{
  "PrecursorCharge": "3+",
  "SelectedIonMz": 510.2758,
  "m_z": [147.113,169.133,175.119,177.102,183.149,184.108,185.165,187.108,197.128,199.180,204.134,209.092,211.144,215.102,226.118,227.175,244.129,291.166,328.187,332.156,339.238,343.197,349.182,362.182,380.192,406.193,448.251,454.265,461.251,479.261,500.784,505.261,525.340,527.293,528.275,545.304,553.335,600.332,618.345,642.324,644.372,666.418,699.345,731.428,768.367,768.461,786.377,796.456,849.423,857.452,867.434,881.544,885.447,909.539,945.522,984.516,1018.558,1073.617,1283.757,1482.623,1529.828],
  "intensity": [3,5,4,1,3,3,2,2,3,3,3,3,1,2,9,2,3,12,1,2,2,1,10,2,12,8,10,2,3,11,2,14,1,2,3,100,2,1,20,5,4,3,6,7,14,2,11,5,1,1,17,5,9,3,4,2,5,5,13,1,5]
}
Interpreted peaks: 175.119: y1 +R, 349.182: y3 +SS, 448.251: y4 +V, 545.304: y5 +P, 644.372: y6 +V, 380.192: b3 +ELH, 479.261: b4 +V, 642.324: b5 +Y, 699.345: b6 +G, 786.377: b7 +S, 885.447: b8 +V, 984.516: b9 +V, 332.156: y3-NH3, 527.293: y5-H2O, 528.275: y5-NH3, 362.182: b3-H2O, 461.251: b4-H2O, 768.367: b7-H2O, 867.434: b8-H2O, 857.452: a8, 169.133: internal VP-CO, 187.108: internal SV, 197.128: internal VP, 226.118: internal GSV-H2O, 244.129: internal GSV, 343.197: internal GSVV
Potential peptides:
  ELHVYGSVVPVSSR (secure)
Formula: C68H109N19O21 | Calculated monoisotopic mass: 1527.8045 Da | Precursor mass error: +0.7 ppm | Explained intensity: 62% | Cleavages seen: 10 of 13 | Protein match: Elongator complex protein 3 (Elp3, Q9CZX0) | Protein's organism: Mus musculus | Observed mass: 1527.806 Da | Order not shown by the fragments: E1-H3

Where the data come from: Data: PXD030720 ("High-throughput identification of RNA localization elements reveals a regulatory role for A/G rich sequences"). The sample was prepared from Mus musculus. Conditions of this sample: material: RNA pull-down eluate from differentiated neuronal cell lysate; extract: desthiobiotinylated RNA affinity purification. The protease used was trypsin. Spectra were acquired on Q Exactive HF. These are deconvoluted peaks, so an ion of higher charge, the precursor included, can appear at its 1+ m/z.